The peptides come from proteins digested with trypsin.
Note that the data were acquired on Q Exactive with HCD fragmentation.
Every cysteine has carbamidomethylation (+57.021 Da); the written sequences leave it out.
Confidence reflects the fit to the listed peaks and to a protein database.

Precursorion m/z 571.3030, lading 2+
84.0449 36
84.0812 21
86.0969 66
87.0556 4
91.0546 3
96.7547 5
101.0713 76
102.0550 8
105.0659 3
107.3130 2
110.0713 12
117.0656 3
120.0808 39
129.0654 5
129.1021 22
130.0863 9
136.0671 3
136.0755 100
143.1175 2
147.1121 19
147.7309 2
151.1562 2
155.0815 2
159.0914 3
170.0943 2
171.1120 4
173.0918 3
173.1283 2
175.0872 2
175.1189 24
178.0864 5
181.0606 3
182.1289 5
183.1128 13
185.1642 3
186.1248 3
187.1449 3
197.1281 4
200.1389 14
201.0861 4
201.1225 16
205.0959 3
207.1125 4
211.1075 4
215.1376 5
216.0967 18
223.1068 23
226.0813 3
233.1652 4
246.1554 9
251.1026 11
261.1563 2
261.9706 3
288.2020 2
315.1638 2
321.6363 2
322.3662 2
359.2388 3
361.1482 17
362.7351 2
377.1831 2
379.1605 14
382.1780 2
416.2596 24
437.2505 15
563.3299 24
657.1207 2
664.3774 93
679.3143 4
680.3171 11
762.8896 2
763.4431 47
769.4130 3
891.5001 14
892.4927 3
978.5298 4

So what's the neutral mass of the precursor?
By the relation M = (m/z − 1.00728) × 2, M is 1140.591 Da.

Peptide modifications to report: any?
No reportable modification.

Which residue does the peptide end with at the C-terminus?
It is arginine (R).

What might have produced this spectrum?
YSQVTFGLAR - confident, 99%

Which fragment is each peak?
immonium Y 136.0755 | y6 664.3774 | immonium Q 101.0713 | immonium L/I 86.0969 | y7 763.4431 | immonium F 120.0808 | immonium Q-NH3 84.0449 | y5 563.3299 | y4 416.2596 | y1 175.1189 | a2 223.1068 | internal SQ 216.0967 | b3-H2O 361.1482 | internal VT 201.1225 | y8-H2O++ 437.2505 | y8 891.5001 | b3 379.1605 | internal VT-H2O 183.1128 | b2 251.1026 | y2 246.1554 | internal GL 171.1120 | y9 978.5298 | y3 359.2388 | internal FG 205.0959 | internal GL-CO 143.1175 | internal VT-CO 173.1283 | internal SQV 315.1638

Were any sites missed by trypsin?
The peptide contains none.

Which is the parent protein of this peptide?
Aminopeptidase (TRIADDRAFT_36517, B3S7T8, Trichoplax adhaerens), residues 799 to 808.

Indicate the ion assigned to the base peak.
For m/z 136.0755, the assignment is immonium Y: the immonium ion of tyrosine.

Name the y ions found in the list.
y1, y2, y3, y4, y5, y6, y7, y8 and y9.